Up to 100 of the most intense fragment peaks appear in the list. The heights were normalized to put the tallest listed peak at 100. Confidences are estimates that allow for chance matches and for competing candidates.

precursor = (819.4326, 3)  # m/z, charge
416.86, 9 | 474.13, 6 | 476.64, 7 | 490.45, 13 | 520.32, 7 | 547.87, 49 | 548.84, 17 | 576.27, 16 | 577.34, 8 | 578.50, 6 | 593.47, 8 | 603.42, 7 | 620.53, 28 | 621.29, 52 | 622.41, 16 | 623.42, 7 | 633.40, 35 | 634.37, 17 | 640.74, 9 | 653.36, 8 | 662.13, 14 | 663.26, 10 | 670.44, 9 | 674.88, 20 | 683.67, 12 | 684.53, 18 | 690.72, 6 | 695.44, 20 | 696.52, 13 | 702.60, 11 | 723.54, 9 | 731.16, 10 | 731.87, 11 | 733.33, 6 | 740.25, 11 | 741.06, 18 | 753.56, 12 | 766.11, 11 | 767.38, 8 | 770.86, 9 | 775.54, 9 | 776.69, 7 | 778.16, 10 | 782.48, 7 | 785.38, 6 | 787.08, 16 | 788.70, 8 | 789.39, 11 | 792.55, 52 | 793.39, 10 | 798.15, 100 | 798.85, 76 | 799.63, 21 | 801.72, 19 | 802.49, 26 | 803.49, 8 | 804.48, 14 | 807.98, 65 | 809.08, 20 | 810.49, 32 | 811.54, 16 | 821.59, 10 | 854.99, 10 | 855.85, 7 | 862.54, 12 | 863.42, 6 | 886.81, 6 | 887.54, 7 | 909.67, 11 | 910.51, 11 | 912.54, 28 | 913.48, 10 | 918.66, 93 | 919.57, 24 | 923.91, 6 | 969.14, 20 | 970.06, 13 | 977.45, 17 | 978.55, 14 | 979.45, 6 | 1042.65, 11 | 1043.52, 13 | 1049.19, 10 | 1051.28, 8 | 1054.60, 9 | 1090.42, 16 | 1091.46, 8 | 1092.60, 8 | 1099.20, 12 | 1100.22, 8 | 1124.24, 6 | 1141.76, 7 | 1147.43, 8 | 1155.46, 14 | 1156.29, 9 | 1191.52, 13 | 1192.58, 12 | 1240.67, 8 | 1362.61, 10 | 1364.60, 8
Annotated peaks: nothing assigned
Candidates: no confident match

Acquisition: organism=Mus musculus. The sample: material: brain HA immunoprecipitate, HA-MOP gel band; genotype: HA-MOP knock-in (HA-tagged Oprm1); treatment: etonitazene; dose: 30 µg/kg i.p; time: 30 min; extract: anti-HA immunoprecipitation, in-gel tryptic digest. The protease used was trypsin. Precursors were fragmented using CID; instrument: LTQ Orbitrap Velos. Fragment tolerance: 0.5 m/z.